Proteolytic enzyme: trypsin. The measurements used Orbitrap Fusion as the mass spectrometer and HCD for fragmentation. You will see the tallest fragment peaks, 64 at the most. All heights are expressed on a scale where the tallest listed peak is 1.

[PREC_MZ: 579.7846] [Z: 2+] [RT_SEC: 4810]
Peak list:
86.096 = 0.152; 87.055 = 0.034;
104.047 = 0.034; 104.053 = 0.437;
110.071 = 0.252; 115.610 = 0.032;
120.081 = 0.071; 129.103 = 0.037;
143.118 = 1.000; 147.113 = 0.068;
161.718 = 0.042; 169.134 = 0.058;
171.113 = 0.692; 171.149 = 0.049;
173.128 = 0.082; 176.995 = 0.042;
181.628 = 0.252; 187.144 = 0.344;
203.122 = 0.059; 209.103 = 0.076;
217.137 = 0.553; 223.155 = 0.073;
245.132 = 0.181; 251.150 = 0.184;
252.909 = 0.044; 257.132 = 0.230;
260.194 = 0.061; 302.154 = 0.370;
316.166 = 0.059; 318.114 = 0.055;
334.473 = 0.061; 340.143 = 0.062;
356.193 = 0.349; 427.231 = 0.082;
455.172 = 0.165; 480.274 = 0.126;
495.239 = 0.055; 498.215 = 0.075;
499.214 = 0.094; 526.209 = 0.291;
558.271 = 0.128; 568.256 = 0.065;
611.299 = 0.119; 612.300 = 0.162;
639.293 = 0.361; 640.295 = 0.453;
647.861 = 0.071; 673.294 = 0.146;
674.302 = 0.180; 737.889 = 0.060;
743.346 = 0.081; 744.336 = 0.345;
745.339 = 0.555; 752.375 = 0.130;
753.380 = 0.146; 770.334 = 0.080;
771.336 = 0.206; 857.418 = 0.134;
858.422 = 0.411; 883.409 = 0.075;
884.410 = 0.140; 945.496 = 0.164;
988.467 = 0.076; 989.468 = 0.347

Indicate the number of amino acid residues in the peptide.
It contains 11 residues.

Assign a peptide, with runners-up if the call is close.
AVMLADMAHIS (prob. 0.99)

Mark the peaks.
86.096,Imm-L/I
104.053,Imm-M
110.071,Imm-H
143.118,a2
171.113,b2
302.154,b3
316.166,int. MLA
318.114,int. ADM
340.143,int. MAH
356.193,y3
427.231,y4
455.172,int. DMAH
558.271,y5
673.294,y6
744.336,y7
857.418,y8
988.467,y9

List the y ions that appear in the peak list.
y3, y4, y5, y6, y7, y8 and y9.

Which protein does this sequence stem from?
Serine hydroxymethyltransferase 1, mitochondrial (SHM1, Q9SZJ5), residues 252 to 262; the same sequence is also encoded elsewhere (other genes: 4).

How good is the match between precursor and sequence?
The calculated m/z equals 579.7859; accordingly, the error equals -2.3 ppm.